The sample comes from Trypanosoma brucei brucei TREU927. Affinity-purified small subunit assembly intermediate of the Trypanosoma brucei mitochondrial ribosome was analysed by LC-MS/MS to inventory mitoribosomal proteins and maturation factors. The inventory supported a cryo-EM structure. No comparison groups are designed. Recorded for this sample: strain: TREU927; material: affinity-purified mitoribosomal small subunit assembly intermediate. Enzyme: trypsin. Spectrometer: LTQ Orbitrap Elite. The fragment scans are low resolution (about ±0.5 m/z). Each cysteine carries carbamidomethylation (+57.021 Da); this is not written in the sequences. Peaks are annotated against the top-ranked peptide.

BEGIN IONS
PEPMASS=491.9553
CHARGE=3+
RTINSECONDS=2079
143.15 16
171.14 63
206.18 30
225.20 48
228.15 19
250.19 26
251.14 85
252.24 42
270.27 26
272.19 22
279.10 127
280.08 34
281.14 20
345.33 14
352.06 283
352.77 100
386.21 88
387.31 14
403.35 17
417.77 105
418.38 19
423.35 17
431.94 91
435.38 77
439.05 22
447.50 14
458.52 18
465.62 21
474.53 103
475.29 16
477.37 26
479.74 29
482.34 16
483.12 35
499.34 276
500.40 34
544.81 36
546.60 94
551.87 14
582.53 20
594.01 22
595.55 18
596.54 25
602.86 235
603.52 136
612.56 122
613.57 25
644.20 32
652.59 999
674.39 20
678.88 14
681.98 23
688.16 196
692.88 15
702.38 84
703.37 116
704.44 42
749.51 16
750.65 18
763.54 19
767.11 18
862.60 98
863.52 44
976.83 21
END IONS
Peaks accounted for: b2 (171.14), b3 (270.27), y2 (272.19), y3 (386.21), y3 iso1 (387.31), b8^2+ (431.94), y4 (499.34), y4 iso1 (500.40), b10^2+ (544.81), y9^2+ (546.60), y10^2+ (602.86), y5 (612.56), y5 iso1 (613.57), y11^2+ (652.59), y12^2+ (688.16), b8 (862.60), b8 iso1 (863.52)
Assignment: VAVLDHNIILNPR
Probability: 99%
Modified residues: none | Error: -1.5 ppm | Explained intensity: 55% | Backbone bonds with an ion: 8 of 12 | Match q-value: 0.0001 | Source protein: Pentacotripeptide-repeat region of PRORP domain-containing protein (Tb03.26J7.930, Q580I7) | Location: 411-423 | Protein's organism: Trypanosoma brucei | Precursor neutral mass: 1472.844 Da | Residues whose order the peaks leave open: D5-I8, P12-R13